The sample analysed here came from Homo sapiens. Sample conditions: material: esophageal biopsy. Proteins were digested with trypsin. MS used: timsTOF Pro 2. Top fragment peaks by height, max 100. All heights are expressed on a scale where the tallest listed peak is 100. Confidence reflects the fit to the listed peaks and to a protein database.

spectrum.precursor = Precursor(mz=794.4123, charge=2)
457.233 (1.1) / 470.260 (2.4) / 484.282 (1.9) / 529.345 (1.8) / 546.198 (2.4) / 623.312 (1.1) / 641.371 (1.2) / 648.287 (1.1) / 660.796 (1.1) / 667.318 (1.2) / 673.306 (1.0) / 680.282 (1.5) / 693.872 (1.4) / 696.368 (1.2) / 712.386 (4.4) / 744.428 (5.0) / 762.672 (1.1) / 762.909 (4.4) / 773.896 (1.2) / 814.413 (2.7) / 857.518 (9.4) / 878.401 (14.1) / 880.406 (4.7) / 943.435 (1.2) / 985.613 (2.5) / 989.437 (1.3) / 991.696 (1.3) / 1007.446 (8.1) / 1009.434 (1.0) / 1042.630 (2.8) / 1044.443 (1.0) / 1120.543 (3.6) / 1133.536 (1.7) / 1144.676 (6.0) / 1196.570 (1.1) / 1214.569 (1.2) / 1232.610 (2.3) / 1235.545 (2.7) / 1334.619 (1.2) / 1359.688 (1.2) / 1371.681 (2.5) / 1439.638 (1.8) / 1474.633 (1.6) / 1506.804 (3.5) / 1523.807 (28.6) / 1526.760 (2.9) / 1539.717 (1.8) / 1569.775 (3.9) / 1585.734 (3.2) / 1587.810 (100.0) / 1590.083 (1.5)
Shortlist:
* (pyro)-QM(ox)ADTGKLNTLLQR (prob. 90%)
PTMs: cyclisation to pyroglutamate on the N-terminus and oxidation on M2
Bonds covered: 5 of 13
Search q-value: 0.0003
Protein: Heterogeneous nuclear ribonucleoprotein U (HNRNPU, Q00839)
Precursor neutral mass: 1586.810 Da
Explained peaks: 1587.81 is p, 857.52 is y7, 744.43 is y6, 1042.63 is y9, 985.61 is y8, 529.35 is y4
Further peaks fit a co-eluting peptide: AALVDLEPGTM(ox)DSVR, charge 2, m/z 795.40; its peaks: 470.26 is b5, 712.39 is b7, 878.40 is y8, 1007.45 is y9, 1334.62 is y12